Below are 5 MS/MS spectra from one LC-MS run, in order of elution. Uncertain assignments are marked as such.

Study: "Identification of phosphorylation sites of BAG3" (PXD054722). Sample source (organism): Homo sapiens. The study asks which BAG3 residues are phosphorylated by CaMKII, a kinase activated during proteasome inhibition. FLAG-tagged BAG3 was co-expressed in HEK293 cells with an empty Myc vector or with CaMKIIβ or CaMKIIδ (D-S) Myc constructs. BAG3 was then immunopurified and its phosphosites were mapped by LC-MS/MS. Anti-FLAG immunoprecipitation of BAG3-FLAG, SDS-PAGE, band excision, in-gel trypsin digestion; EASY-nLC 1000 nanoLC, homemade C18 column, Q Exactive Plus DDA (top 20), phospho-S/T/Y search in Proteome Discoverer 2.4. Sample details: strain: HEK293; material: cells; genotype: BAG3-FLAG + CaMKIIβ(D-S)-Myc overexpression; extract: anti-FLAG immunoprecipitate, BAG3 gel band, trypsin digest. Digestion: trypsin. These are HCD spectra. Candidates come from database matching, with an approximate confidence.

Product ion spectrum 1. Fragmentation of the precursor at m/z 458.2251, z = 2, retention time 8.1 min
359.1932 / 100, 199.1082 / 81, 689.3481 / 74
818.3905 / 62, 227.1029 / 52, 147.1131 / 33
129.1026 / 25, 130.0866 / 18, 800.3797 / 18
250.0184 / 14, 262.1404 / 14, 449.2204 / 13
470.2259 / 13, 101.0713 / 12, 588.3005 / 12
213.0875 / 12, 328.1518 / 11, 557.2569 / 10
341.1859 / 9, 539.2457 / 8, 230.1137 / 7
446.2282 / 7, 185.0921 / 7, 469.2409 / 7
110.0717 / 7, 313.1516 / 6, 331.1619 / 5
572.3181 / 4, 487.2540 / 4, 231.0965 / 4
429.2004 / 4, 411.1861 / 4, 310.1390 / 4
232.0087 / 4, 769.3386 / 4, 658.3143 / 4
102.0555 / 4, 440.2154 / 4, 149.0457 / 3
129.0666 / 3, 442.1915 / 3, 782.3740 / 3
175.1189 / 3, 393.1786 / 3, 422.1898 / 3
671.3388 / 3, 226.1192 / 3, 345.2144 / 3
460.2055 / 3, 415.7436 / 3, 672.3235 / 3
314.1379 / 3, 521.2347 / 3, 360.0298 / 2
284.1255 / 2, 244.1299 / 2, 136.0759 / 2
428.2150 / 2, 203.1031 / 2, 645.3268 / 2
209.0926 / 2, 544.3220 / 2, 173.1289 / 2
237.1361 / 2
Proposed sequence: PETTQPDK
ID confidence: very strong
Calculated monoisotopic mass: 914.4345 Da | Precursor error: +1.2 ppm
Fragment matches:
359.1932 / 100 (y3), 199.1082 / 81 (a2), 689.3481 / 74 (y6)
818.3905 / 62 (y7), 227.1029 / 52 (b2), 147.1131 / 33 (y1)
129.1026 / 25 (y1-H2O), 130.0866 / 18 (y1-NH3), 800.3797 / 18 (y7-H2O)
250.0184 / 14 (n/a), 262.1404 / 14 (y2), 449.2204 / 13 (parent-H2O(2+))
470.2259 / 13 (y4-NH3), 101.0713 / 12 (Imm-Q), 588.3005 / 12 (y5)
213.0875 / 12 (PD internal), 328.1518 / 11 (b3), 557.2569 / 10 (b5)
341.1859 / 9 (y3-H2O), 539.2457 / 8 (b5-H2O), 230.1137 / 7 (TQ internal)
446.2282 / 7 (n/a), 185.0921 / 7 (PD-CO internal), 469.2409 / 7 (y4-H2O)
110.0717 / 7 (n/a), 313.1516 / 6 (TTQ-H2O internal), 331.1619 / 5 (TTQ internal)
572.3181 / 4 (n/a), 487.2540 / 4 (y4), 231.0965 / 4 (ET internal)
429.2004 / 4 (b4), 411.1861 / 4 (b4-H2O), 310.1390 / 4 (b3-H2O)
232.0087 / 4 (n/a), 769.3386 / 4 (b7), 658.3143 / 4 (n/a)
102.0555 / 4 (Imm-E), 440.2154 / 4 (n/a), 149.0457 / 3 (n/a)
129.0666 / 3 (n/a), 442.1915 / 3 (TQPD internal), 782.3740 / 3 (n/a)
175.1189 / 3 (n/a), 393.1786 / 3 (n/a), 422.1898 / 3 (n/a)
671.3388 / 3 (y6-H2O), 226.1192 / 3 (QP internal), 345.2144 / 3 (n/a)
460.2055 / 3 (ETTQ internal), 415.7436 / 3 (n/a), 672.3235 / 3 (y6-NH3)
314.1379 / 3 (n/a), 521.2347 / 3 (n/a), 360.0298 / 2 (n/a)
284.1255 / 2 (n/a), 244.1299 / 2 (y4(2+)), 136.0759 / 2 (n/a)
428.2150 / 2 (TTQP internal), 203.1031 / 2 (TT internal), 645.3268 / 2 (n/a)
209.0926 / 2 (b2-H2O), 544.3220 / 2 (n/a), 173.1289 / 2 (n/a)
237.1361 / 2 (n/a)

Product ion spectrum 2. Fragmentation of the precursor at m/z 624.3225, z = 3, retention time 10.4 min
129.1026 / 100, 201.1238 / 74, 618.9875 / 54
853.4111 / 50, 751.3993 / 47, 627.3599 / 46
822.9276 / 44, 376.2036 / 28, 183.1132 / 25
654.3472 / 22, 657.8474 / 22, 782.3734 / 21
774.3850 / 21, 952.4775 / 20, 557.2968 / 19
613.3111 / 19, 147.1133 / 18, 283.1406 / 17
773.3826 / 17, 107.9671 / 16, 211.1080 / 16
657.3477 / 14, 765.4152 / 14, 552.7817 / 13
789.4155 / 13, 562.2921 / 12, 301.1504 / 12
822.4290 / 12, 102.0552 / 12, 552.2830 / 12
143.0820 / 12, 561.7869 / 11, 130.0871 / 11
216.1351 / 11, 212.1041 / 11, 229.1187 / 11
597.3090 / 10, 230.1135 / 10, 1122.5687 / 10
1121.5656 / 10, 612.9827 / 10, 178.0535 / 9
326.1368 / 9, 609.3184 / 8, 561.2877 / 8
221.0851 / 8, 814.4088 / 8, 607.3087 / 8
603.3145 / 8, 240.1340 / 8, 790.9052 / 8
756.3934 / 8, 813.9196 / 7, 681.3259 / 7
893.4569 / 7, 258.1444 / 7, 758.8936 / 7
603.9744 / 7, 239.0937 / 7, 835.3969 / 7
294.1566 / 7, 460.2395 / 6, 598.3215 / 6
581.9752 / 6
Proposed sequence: EVDSKPVSQKPPPPSEK and a sodium ion in place of a proton (+21.982 Da), position not fixed by the fragments
ID confidence: weak
Fragment matches:
129.1026 / 100 (y1-H2O), 201.1238 / 74 (a2), 618.9875 / 54 (n/a)
853.4111 / 50 (n/a), 751.3993 / 47 (y7), 627.3599 / 46 (n/a)
822.9276 / 44 (n/a), 376.2036 / 28 (y7(2+)), 183.1132 / 25 (n/a)
654.3472 / 22 (y6), 657.8474 / 22 (n/a), 782.3734 / 21 (n/a)
774.3850 / 21 (n/a), 952.4775 / 20 (n/a), 557.2968 / 19 (y5)
613.3111 / 19 (n/a), 147.1133 / 18 (y1), 283.1406 / 17 (n/a)
773.3826 / 17 (n/a), 107.9671 / 16 (n/a), 211.1080 / 16 (b2-H2O)
657.3477 / 14 (n/a), 765.4152 / 14 (n/a), 552.7817 / 13 (n/a)
789.4155 / 13 (n/a), 562.2921 / 12 (n/a), 301.1504 / 12 (n/a)
822.4290 / 12 (n/a), 102.0552 / 12 (a1), 552.2830 / 12 (n/a)
143.0820 / 12 (n/a), 561.7869 / 11 (n/a), 130.0871 / 11 (y1-NH3)
216.1351 / 11 (n/a), 212.1041 / 11 (n/a), 229.1187 / 11 (b2)
597.3090 / 10 (n/a), 230.1135 / 10 (n/a), 1122.5687 / 10 (n/a)
1121.5656 / 10 (n/a), 612.9827 / 10 (n/a), 178.0535 / 9 (n/a)
326.1368 / 9 (n/a), 609.3184 / 8 (b11(2+)), 561.2877 / 8 (n/a)
221.0851 / 8 (n/a), 814.4088 / 8 (n/a), 607.3087 / 8 (n/a)
603.3145 / 8 (n/a), 240.1340 / 8 (n/a), 790.9052 / 8 (n/a)
756.3934 / 8 (n/a), 813.9196 / 7 (n/a), 681.3259 / 7 (n/a)
893.4569 / 7 (n/a), 258.1444 / 7 (y2-H2O), 758.8936 / 7 (n/a)
603.9744 / 7 (n/a), 239.0937 / 7 (n/a), 835.3969 / 7 (n/a)
294.1566 / 7 (n/a), 460.2395 / 6 (y4), 598.3215 / 6 (n/a)
581.9752 / 6 (n/a)

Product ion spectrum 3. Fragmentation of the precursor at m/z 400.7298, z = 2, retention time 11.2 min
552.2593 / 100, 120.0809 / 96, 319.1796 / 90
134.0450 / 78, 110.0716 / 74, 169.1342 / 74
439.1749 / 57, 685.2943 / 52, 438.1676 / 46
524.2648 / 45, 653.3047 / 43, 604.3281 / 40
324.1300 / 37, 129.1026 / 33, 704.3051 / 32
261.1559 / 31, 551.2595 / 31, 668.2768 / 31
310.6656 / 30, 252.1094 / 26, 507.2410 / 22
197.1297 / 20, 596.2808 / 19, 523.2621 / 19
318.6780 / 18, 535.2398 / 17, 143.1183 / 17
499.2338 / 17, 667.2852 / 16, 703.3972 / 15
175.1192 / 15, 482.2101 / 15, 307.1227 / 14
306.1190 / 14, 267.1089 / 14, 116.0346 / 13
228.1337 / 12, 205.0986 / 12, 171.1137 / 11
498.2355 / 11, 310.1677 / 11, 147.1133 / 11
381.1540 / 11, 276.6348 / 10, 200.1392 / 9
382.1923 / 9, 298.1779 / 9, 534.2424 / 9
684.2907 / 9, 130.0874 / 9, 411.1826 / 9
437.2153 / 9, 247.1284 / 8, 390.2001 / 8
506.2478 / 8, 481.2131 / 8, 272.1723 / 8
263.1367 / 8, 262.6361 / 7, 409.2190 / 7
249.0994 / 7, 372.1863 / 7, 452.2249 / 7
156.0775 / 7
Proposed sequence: PVTIENK
ID confidence: moderate
Fragment matches:
552.2593 / 100 (n/a), 120.0809 / 96 (n/a), 319.1796 / 90 (n/a)
134.0450 / 78 (n/a), 110.0716 / 74 (n/a), 169.1342 / 74 (a2)
439.1749 / 57 (n/a), 685.2943 / 52 (n/a), 438.1676 / 46 (n/a)
524.2648 / 45 (n/a), 653.3047 / 43 (n/a), 604.3281 / 40 (y5)
324.1300 / 37 (n/a), 129.1026 / 33 (y1-H2O), 704.3051 / 32 (n/a)
261.1559 / 31 (y2), 551.2595 / 31 (n/a), 668.2768 / 31 (n/a)
310.6656 / 30 (n/a), 252.1094 / 26 (n/a), 507.2410 / 22 (n/a)
197.1297 / 20 (b2), 596.2808 / 19 (n/a), 523.2621 / 19 (n/a)
318.6780 / 18 (n/a), 535.2398 / 17 (n/a), 143.1183 / 17 (n/a)
499.2338 / 17 (n/a), 667.2852 / 16 (n/a), 703.3972 / 15 (y6)
175.1192 / 15 (n/a), 482.2101 / 15 (n/a), 307.1227 / 14 (n/a)
306.1190 / 14 (n/a), 267.1089 / 14 (n/a), 116.0346 / 13 (n/a)
228.1337 / 12 (n/a), 205.0986 / 12 (n/a), 171.1137 / 11 (n/a)
498.2355 / 11 (n/a), 310.1677 / 11 (n/a), 147.1133 / 11 (y1)
381.1540 / 11 (n/a), 276.6348 / 10 (n/a), 200.1392 / 9 (n/a)
382.1923 / 9 (n/a), 298.1779 / 9 (b3), 534.2424 / 9 (n/a)
684.2907 / 9 (n/a), 130.0874 / 9 (y1-NH3), 411.1826 / 9 (n/a)
437.2153 / 9 (n/a), 247.1284 / 8 (n/a), 390.2001 / 8 (y3)
506.2478 / 8 (n/a), 481.2131 / 8 (n/a), 272.1723 / 8 (n/a)
263.1367 / 8 (n/a), 262.6361 / 7 (n/a), 409.2190 / 7 (n/a)
249.0994 / 7 (n/a), 372.1863 / 7 (y3-H2O), 452.2249 / 7 (n/a)
156.0775 / 7 (n/a)

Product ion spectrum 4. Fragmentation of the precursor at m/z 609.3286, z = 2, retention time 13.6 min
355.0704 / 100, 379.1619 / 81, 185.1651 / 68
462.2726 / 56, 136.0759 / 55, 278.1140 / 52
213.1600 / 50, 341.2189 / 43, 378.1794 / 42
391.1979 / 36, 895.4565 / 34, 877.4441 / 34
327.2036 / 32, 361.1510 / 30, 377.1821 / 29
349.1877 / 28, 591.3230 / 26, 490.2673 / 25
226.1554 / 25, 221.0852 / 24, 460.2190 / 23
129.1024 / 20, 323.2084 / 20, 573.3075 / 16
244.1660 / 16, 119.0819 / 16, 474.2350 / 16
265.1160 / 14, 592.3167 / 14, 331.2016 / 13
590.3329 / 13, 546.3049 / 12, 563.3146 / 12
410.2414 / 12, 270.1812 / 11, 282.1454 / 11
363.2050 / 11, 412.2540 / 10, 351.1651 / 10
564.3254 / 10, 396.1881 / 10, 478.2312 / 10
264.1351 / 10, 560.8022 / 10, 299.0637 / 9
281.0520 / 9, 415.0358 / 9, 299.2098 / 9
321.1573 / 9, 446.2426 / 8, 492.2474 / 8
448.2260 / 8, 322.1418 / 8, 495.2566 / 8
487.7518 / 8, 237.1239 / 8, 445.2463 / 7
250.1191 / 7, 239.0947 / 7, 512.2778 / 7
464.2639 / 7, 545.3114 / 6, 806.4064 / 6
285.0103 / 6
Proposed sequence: PPKPGEAEAPPK
ID confidence: moderate
Fragment matches:
355.0704 / 100 (n/a), 379.1619 / 81 (n/a), 185.1651 / 68 (n/a)
462.2726 / 56 (n/a), 136.0759 / 55 (n/a), 278.1140 / 52 (n/a)
213.1600 / 50 (n/a), 341.2189 / 43 (y3), 378.1794 / 42 (n/a)
391.1979 / 36 (n/a), 895.4565 / 34 (y9), 877.4441 / 34 (b9)
327.2036 / 32 (n/a), 361.1510 / 30 (n/a), 377.1821 / 29 (n/a)
349.1877 / 28 (n/a), 591.3230 / 26 (n/a), 490.2673 / 25 (n/a)
226.1554 / 25 (y2-H2O), 221.0852 / 24 (n/a), 460.2190 / 23 (n/a)
129.1024 / 20 (y1-H2O), 323.2084 / 20 (b3), 573.3075 / 16 (n/a)
244.1660 / 16 (y2), 119.0819 / 16 (n/a), 474.2350 / 16 (n/a)
265.1160 / 14 (n/a), 592.3167 / 14 (n/a), 331.2016 / 13 (n/a)
590.3329 / 13 (n/a), 546.3049 / 12 (n/a), 563.3146 / 12 (n/a)
410.2414 / 12 (n/a), 270.1812 / 11 (n/a), 282.1454 / 11 (n/a)
363.2050 / 11 (n/a), 412.2540 / 10 (y4), 351.1651 / 10 (n/a)
564.3254 / 10 (n/a), 396.1881 / 10 (n/a), 478.2312 / 10 (n/a)
264.1351 / 10 (n/a), 560.8022 / 10 (y11(2+)), 299.0637 / 9 (n/a)
281.0520 / 9 (n/a), 415.0358 / 9 (n/a), 299.2098 / 9 (n/a)
321.1573 / 9 (n/a), 446.2426 / 8 (n/a), 492.2474 / 8 (n/a)
448.2260 / 8 (y9(2+)), 322.1418 / 8 (n/a), 495.2566 / 8 (n/a)
487.7518 / 8 (b10(2+)), 237.1239 / 8 (n/a), 445.2463 / 7 (n/a)
250.1191 / 7 (n/a), 239.0947 / 7 (n/a), 512.2778 / 7 (y10(2+))
464.2639 / 7 (n/a), 545.3114 / 6 (n/a), 806.4064 / 6 (b8)
285.0103 / 6 (n/a)

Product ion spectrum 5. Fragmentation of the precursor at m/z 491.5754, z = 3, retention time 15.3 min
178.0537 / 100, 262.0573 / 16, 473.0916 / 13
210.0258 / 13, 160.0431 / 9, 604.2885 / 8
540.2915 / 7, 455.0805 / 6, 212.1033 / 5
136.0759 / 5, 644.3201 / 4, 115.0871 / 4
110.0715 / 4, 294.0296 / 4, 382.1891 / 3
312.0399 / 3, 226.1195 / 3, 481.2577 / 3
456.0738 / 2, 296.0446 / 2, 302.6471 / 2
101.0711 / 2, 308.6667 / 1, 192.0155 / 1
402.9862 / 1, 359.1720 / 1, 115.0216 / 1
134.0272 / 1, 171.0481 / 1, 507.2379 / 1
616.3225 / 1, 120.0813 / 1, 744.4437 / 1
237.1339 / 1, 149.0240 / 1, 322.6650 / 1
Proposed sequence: PFHVYPQPGM(+15.99)QR
ID confidence: moderate
Fragment matches:
178.0537 / 100 (n/a), 262.0573 / 16 (n/a), 473.0916 / 13 (n/a)
210.0258 / 13 (n/a), 160.0431 / 9 (n/a), 604.2885 / 8 (y5)
540.2915 / 7 (y5-CH4SO), 455.0805 / 6 (n/a), 212.1033 / 5 (n/a)
136.0759 / 5 (Imm-Y), 644.3201 / 4 (b5), 115.0871 / 4 (n/a)
110.0715 / 4 (Imm-H), 294.0296 / 4 (n/a), 382.1891 / 3 (b3)
312.0399 / 3 (n/a), 226.1195 / 3 (n/a), 481.2577 / 3 (b4)
456.0738 / 2 (n/a), 296.0446 / 2 (n/a), 302.6471 / 2 (y5(2+))
101.0711 / 2 (Imm-Q), 308.6667 / 1 (n/a), 192.0155 / 1 (n/a)
402.9862 / 1 (n/a), 359.1720 / 1 (n/a), 115.0216 / 1 (n/a)
134.0272 / 1 (n/a), 171.0481 / 1 (n/a), 507.2379 / 1 (y4)
616.3225 / 1 (a5), 120.0813 / 1 (Imm-F), 744.4437 / 1 (n/a)
237.1339 / 1 (n/a), 149.0240 / 1 (n/a), 322.6650 / 1 (b5(2+))